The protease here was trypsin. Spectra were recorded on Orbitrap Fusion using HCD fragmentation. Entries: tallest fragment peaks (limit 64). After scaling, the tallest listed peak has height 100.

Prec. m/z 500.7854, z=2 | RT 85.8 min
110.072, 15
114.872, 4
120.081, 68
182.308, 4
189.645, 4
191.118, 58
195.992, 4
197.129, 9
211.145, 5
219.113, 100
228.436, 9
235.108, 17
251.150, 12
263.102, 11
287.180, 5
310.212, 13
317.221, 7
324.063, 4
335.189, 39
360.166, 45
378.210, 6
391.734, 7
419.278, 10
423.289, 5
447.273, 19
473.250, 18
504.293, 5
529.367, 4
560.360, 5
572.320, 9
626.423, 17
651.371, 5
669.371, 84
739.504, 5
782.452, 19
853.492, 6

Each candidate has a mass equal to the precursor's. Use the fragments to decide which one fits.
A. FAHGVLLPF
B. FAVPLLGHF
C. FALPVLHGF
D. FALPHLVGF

C, that is, FALPVLHGF.

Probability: 0.99
Labelled peaks: 360.166 y3 | 473.250 y4 | 572.320 y5 | 669.371 y6 | 335.189 y6^2+ | 782.452 y7 | 391.734 y7^2+ | 853.492 y8 | 219.113 b2 | 191.118 a2 | 197.129 internal PV | 211.145 internal LP | 251.150 internal LH | 310.212 internal LPV | 447.273 internal PVLH | 504.293 internal PVLHG | 110.072 immonium H | 120.081 immonium F